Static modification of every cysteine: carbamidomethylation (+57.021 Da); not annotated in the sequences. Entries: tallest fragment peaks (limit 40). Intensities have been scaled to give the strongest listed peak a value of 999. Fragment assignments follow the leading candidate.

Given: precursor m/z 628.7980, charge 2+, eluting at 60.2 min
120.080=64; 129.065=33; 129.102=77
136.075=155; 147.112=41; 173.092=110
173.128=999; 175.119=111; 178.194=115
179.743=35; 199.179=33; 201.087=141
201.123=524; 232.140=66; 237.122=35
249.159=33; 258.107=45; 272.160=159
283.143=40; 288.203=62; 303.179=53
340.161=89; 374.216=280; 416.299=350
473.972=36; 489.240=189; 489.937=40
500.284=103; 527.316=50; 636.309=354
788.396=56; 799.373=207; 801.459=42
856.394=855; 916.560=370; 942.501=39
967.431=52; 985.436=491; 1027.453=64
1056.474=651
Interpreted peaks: {"175.119": "y1 +R", "232.140": "y2 +G", "303.179": "y3 +A", "374.216": "y4 +A", "489.240": "y5 +D", "636.309": "y6 +F", "799.373": "y7 +Y", "856.394": "y8 +G", "985.436": "y9 +E", "1056.474": "y10 +A", "201.123": "b2 +SL", "272.160": "b3 +A", "967.431": "y9-18", "173.128": "a2", "129.065": "AG internal", "173.092": "AE-28 internal", "201.087": "AE internal", "258.107": "AEG internal", "120.080": "imm. F", "136.075": "imm. Y"}
Peptide candidates:
1) SLAEGYFDAAGR: 0.99
Monoisotopic mass: 1255.5833 Da; Intensity explained: 76%; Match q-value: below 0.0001; Protein match: Glutathione S-transferase LANCL1 (LANCL1, O43813); Residues: 16-27; Organism: Homo sapiens; Measured neutral mass: 1255.581 Da

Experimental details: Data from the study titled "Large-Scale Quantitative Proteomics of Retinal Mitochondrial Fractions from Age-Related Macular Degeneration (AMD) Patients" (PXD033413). Origin (species): Homo sapiens. Recorded for this sample: material: retinal pigment epithelium, organelle-enriched fraction; clinical group: early AMD (Minnesota Grading System stage 2). Digestion was done with trypsin. Instrument used: Orbitrap Fusion Lumos.